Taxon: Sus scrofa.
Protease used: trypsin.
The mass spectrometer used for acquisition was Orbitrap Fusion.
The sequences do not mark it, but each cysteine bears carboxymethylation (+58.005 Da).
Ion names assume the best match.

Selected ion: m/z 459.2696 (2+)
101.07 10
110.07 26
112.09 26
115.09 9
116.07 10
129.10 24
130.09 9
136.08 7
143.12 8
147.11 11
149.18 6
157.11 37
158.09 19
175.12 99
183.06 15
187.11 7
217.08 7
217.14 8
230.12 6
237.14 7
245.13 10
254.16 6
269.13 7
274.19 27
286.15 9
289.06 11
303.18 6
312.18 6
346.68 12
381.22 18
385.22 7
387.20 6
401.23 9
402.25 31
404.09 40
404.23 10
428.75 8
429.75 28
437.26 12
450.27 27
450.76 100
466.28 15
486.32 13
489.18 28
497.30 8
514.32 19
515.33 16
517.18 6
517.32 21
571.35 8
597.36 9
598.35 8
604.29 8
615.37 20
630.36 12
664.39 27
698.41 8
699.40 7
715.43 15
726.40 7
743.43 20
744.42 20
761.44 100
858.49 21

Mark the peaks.
y1 +R 175.12; y2 +Q 303.18; y3 +T 404.23; y4 +L 517.32; y5 +F 664.39; y6 +P 761.44; y6 2+ 381.22; b2 +RP 254.16; b3 +F 401.23; b4 +L 514.32; b5 +T 615.37; b6 +Q 743.43; y1-H2O 157.11; y1-NH3 158.09; y2-NH3 286.15; y3-NH3 387.20; b2-NH3 237.14; b4-NH3 497.30; b5-H2O 597.36; b6-NH3 726.40; a4 486.32; a6 715.43; parent-H2O 2+ 450.27; parent-NH3 2+ 450.76; int(PF-CO) 217.14; int(TQ) 230.12; int(PF) 245.13; imm Q 101.07; imm R-NH3 112.09

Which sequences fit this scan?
{"RPFLTQR": "99%"}